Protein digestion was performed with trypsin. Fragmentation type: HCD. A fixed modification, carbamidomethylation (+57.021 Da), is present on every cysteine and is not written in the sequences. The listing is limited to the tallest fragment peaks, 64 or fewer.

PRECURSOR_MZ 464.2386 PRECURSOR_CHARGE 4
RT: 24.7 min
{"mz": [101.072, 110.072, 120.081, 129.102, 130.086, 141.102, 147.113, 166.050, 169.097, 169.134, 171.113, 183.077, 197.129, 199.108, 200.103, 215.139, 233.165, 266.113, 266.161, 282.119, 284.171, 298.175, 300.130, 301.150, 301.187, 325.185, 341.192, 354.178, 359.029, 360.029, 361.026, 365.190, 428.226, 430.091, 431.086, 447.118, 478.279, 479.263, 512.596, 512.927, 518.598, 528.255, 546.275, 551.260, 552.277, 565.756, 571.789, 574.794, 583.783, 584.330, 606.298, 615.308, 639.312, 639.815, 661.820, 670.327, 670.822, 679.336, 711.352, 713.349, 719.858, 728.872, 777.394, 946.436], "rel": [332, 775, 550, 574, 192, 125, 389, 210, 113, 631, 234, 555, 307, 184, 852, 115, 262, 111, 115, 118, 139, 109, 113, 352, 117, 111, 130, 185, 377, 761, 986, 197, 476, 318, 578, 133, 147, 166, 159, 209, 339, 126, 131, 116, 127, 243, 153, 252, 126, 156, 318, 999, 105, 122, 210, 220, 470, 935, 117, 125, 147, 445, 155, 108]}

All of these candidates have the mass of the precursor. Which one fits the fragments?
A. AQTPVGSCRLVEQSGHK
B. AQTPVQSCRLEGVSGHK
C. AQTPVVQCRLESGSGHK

It is B, AQTPVQSCRLEGVSGHK.

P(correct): 99%
Fragment matches: Imm-Q = 101.07 | Imm-H = 110.07 | y1-H2O = 129.10 | y1-NH3 = 130.09 | y1 = 147.11 | internal PV-CO = 169.13 | internal TP-CO = 171.11 | b2-NH3 = 183.08 | internal PV = 197.13 | internal TP = 199.11 | b2 = 200.10 | y2-H2O = 266.16 | internal SGH = 282.12 | y2 = 284.17 | internal TPV = 298.18 | b3 = 301.15 | internal PVQ = 325.19 | y3 = 341.19 | y4 = 428.23 | b5-H2O = 479.26 | y14+++ = 518.60 | y15+++ = 552.28 | y10++ = 571.79 | y11-H2O++ = 606.30 | y11++ = 615.31 | y12-H2O++ = 670.33 | y12-NH3++ = 670.82 | y12++ = 679.34 | y7 = 713.35 | y13-H2O++ = 719.86 | y13++ = 728.87 | y14++ = 777.39